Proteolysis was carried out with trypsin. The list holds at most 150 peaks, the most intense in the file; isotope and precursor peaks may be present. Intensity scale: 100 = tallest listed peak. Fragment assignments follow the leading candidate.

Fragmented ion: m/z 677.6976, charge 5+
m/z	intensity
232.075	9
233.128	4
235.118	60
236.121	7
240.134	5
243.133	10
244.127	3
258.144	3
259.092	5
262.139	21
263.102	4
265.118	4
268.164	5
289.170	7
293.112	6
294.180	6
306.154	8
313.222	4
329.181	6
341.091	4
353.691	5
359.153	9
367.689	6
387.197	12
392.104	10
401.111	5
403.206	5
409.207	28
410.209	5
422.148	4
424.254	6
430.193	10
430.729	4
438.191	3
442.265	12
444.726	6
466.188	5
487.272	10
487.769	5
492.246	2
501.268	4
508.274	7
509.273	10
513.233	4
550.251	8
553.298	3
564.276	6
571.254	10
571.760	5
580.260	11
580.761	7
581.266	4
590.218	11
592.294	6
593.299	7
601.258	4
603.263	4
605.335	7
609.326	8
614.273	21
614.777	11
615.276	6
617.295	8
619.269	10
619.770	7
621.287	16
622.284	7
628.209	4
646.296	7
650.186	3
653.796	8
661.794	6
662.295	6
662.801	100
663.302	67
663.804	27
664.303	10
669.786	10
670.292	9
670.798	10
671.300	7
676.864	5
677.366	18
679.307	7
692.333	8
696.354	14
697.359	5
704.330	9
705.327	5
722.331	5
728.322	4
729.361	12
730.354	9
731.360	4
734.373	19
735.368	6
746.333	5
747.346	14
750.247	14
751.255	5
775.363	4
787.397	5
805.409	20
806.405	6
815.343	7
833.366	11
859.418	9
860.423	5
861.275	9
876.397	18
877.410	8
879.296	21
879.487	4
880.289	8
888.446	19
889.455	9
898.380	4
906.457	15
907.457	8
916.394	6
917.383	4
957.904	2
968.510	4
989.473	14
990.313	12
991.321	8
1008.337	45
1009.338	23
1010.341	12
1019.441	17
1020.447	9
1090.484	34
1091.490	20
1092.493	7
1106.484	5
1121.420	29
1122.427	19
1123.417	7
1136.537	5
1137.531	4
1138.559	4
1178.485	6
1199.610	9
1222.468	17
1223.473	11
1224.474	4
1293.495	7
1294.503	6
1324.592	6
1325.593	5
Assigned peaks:
* 262.139 = y2 +DK
* 409.207 = y3 +F
* 508.274 = y4 +V
* 609.326 = y5 +T
* 696.354 = y6 +S
* 859.418 = y7 +Y
* 1019.441 = y8 +C[Carbamidomethyl]
* 1090.484 = y9 +A
* 614.273 = y10^2 +H
* 313.222 = b3 +LAK
* 442.265 = b4 +E
* 605.335 = b5 +Y
* 734.373 = b6 +E
* 367.689 = b6^2
* 805.409 = b7 +A
* 403.206 = b7^2
* 906.457 = b8 +T
* 244.127 = y2-H2O
* 592.294 = y5-NH3
* 669.786 = y11-H2O^2
* 424.254 = b4-H2O
* 787.397 = b7-H2O
* 888.446 = b8-H2O
* 444.726 = b8-H2O^2
* 501.268 = b9-H2O^2
* 329.181 = int AKE
* 359.153 = int KDD
* 392.104 = int C[Carbamidomethyl]C[Carbamidomethyl]A
* 430.193 = int AKDD
* 492.246 = int AKEY
* 550.251 = int KEYE
* 410.209 = y3 13C
* 509.273 = y4 13C
* 593.299 = y5-NH3 13C
* 614.777 = y10^2 13C
* 615.276 = y10^2 13C2
* 670.292 = y11-H2O^2 13C
* 670.798 = y11-H2O^2 13C2
* 671.300 = y11-H2O^2 13C3
* 697.359 = y6 13C
* 806.405 = b7 13C
* 860.423 = y7 13C
* 889.455 = b8-H2O 13C
* 907.457 = b8 13C
* 1020.447 = y8 13C
* 1091.490 = y9 13C
* 1092.493 = y9 13C2
Proposed sequence: LAKEYEATLEEC[Carbamidomethyl]C[Carbamidomethyl]AKDDQ[Deamidated]HAC[Carbamidomethyl]YSTVFDK selected as M+2 (prob. 0.75); or LAKEYEATLEEC[Carbamidomethyl]C[Carbamidomethyl]AKDDQHAC[Carbamidomethyl]YSTVFDK selected as M+3 (prob. 0.15)
The 1 Da shift has two readings: isotope or deamidation.
Precursor neutral mass: 3383.452 Da (M+2 peak)